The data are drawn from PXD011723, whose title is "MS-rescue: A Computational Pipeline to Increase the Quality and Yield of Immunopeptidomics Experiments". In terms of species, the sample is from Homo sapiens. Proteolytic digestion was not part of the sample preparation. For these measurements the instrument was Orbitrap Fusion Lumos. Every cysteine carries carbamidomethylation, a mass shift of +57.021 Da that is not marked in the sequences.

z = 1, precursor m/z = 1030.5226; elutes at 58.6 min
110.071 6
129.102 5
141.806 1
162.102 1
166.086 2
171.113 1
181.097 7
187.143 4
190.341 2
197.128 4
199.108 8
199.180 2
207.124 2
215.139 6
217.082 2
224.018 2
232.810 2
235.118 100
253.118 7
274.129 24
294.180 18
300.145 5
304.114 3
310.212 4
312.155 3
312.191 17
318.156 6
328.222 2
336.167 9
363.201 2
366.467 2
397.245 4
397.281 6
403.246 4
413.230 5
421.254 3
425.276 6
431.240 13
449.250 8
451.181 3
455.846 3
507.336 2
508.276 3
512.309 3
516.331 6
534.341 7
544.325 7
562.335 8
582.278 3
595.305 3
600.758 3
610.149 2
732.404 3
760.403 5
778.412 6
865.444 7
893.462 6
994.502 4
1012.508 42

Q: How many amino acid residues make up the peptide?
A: Residues: 9.

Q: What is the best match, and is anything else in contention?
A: HPTIISESF - 99%

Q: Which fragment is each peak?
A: 235.118 [b2] | 1012.508 [precursor-18] | 294.180 [PTI-18 internal] | 312.191 [PTI internal] | 431.240 [b4-18] | 336.167 [b3] | 199.108 [PT internal] | 449.250 [b4] | 562.335 [b5] | 181.097 [PT-18 internal] | 544.325 [b5-18] | 253.118 [y2] | 534.341 [a5] | 865.444 [b8] | 110.071 [H immonium] | 215.139 [TI internal] | 778.412 [b7] | 893.462 [y8] | 425.276 [PTII internal] | 760.403 [b7-18] | 197.128 [TI-18 internal] | 187.143 [TI-28 internal] | 310.212 [TII-18 internal] | 304.114 [SES internal] | 421.254 [a4] | 512.309 [PTIIS internal] | 451.181 [y4-18] | 582.278 [y5] | 328.222 [TII internal] | 166.086 [y1] | 217.082 [SE internal] | 207.124 [a2] | 171.113 [PT-28 internal]

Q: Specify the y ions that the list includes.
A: y1, y2, y5 and y8.

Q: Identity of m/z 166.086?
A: m/z 166.086 is assigned as y1, that is, the last residue (F), charge 1+.